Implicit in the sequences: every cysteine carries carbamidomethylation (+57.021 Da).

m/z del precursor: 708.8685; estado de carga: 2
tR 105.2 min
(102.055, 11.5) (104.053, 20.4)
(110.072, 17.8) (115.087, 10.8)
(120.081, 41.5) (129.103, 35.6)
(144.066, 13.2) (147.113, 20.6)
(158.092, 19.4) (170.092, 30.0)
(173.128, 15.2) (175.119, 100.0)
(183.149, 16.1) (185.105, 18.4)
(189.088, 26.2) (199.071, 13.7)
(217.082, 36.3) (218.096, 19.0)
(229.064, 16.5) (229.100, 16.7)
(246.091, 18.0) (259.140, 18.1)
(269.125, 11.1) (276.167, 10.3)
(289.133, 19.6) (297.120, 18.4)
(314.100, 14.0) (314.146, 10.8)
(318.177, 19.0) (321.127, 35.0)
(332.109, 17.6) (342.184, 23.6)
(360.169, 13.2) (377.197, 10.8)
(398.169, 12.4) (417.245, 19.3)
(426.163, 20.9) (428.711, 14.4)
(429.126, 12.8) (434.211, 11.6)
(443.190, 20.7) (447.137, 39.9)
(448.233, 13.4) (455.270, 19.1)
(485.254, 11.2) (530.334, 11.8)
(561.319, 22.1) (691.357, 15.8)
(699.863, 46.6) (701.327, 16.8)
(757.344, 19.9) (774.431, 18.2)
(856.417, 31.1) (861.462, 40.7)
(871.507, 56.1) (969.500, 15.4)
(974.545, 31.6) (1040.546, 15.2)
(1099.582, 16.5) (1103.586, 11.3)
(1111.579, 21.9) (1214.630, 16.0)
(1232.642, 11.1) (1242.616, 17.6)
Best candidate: [+27.9949]-REELSNVLAAMR - more likely than not
Assignments: y1 175.119; y3 377.197; y4 448.233; y5 561.319; y7 774.431; y8 861.462; y9 974.545; y10 1103.586; y11 1232.642; b1 185.105; b2 314.146; b3 443.190; b6 757.344; b7 856.417; b7^2 428.711; b8 969.500; b8^2 485.254; b9 1040.546; b10 1111.579; b11 1242.616; y1-17 158.092; y2-17 289.133; y3-17 360.169; y11-18 1214.630; b2-17 297.120; b3-17 426.163; p-18^2 699.863; imm(E) 102.055; imm(M) 104.053

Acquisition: Organism: Mus musculus. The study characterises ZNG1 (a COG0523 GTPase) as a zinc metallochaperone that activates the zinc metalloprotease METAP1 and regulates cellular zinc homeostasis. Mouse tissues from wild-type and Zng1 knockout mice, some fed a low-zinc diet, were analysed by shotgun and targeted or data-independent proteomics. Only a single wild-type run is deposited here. Sample conditions: genotype: wild type. Enzyme used for proteolysis: trypsin. Precursors were fragmented using HCD.